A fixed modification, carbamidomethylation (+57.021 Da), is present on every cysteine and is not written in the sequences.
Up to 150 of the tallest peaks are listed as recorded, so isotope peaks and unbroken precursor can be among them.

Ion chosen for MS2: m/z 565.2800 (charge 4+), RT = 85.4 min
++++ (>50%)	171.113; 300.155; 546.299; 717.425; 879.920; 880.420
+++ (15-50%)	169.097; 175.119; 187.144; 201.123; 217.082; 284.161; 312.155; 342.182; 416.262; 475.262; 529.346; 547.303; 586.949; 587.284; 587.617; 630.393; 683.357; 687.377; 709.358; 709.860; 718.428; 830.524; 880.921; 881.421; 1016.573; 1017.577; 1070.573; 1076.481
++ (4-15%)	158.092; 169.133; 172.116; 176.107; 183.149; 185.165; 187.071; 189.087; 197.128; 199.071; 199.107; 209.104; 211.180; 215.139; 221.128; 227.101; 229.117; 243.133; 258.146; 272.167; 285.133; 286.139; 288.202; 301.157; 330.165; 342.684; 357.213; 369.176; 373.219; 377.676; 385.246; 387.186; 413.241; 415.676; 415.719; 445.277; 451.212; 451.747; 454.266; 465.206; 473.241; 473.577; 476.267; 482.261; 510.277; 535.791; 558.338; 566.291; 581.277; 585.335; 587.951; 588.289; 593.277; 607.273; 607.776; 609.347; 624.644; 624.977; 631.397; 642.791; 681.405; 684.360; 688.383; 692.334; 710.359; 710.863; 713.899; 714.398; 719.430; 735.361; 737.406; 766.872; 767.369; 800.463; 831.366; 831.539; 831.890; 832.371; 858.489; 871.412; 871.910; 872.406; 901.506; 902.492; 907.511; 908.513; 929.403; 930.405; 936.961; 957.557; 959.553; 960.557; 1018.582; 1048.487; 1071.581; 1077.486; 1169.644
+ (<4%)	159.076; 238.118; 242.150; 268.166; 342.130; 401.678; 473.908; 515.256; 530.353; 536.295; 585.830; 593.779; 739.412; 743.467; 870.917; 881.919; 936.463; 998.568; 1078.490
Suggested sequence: GLDTLPEDSRNMVFHAGTAAR
Chance of being right: 0.99
Mods: none
Theoretical neutral mass: 2257.0910 Da
Share of listed intensity explained: 42%
Cleavages seen: 11 of 20
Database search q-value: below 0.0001
Source protein: Phosphoribosylamine--glycine ligase (purD, Q5LTR8)
Residues: 349-369
Species: Ruegeria pomeroyi
Precursor neutral mass: 2257.091 Da
Order not shown by the fragments: G1-L2, P6-E7, S9-V13, G17-A20
Identified fragments:
- 879.920: y16(2+)
- 171.113: b2
- 546.299: y6
- 880.420: y16(2+) isotope
- 586.949: y16(3+)
- 587.284: y16(3+) isotope
- 475.262: y5
- 175.119: y1
- 880.921: y16(2+) 2nd isotope
- 709.358: y13(2+)
- 683.357: y7
- 587.617: y16(3+) 2nd isotope
- 342.182: y7(2+)
- 312.155: int. LDT-H2O
- 881.421: y16(2+) 3rd isotope
- 547.303: y6 isotope
- 709.860: y13(2+) isotope
- 387.186: b4
- 369.176: b4-H2O
- 286.139: b3
- 258.146: a3
- 587.951: y16(3+) 3rd isotope
- 766.872: y14(2+)
- 710.359: y13(2+) 2nd isotope
- 476.267: y5 isotope
- 871.412: y16-NH3(2+)
- 473.241: y13(3+)
- 342.684: y7(2+) isotope
- 684.360: y7 isotope
- 330.165: int. LDT
- 172.116: b2 isotope
- 624.644: y17(3+)
- 158.092: y1-NH3
- 767.369: y14(2+) isotope
- 473.577: y13(3+) isotope
- 624.977: y17(3+) isotope
- 871.910: y16-NH3(2+) isotope
- 710.863: y13(2+) 3rd isotope
- 936.961: y17(2+) isotope
- 482.261: b5-H2O
- 415.719: y8(2+)
- 872.406: y16-NH3(2+) 2nd isotope
- 936.463: y17(2+)
- 342.130: int. PED
- 870.917: y16-H2O(2+)
- 473.908: y13(3+) 2nd isotope
Probably co-isolated: LGELSTLQLR/2 at m/z 565.33, with y2 288.202, b3 300.155, b4 413.241, y3 416.262, y4 529.346, y5 630.393, b7 714.398, y6 717.425, y8 959.553, y9 1016.573

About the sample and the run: The study's record names Alteromonas macleodii and Ruegeria pomeroyi DSS-3. Recorded for this sample: strain: DSS-3; material: cells; medium: glucose + acetate. Proteolysis was carried out with trypsin. Mass spectrometer used: Orbitrap Fusion.